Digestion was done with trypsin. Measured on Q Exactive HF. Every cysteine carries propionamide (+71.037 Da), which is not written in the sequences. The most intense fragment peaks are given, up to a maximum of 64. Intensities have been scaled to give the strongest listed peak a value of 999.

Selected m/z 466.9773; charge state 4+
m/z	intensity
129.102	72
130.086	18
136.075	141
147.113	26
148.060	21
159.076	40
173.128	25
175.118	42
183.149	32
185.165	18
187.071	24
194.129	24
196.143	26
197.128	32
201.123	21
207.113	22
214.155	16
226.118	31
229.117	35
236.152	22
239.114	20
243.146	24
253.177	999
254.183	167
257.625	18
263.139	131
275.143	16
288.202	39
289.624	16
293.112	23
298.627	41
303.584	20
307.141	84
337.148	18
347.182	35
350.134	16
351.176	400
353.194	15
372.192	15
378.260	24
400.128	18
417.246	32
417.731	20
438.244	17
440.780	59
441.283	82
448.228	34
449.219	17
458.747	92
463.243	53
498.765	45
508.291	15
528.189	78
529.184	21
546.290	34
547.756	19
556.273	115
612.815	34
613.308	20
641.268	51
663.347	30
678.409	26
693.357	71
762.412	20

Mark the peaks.
ion	m/z
Imm-Y	136.08
y2	263.14
y9 2+	556.27
b4	528.19
y7 2+	463.24
b5	641.27
y8 2+	498.77
y10 2+	612.82
y6	762.41
y9-NH3 2+	547.76
b3	400.13

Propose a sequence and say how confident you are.
DM[Oxidation]HQILDAYENKKPF
Confidence in the match: 0.95

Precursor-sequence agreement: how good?
-1.3 ppm, based on a calculated m/z of 466.9779.

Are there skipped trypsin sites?
It contains 1, located after K12.

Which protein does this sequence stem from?
Tryptophan--tRNA ligase, cytoplasmic (WARS1, P17248), residues 147 to 161.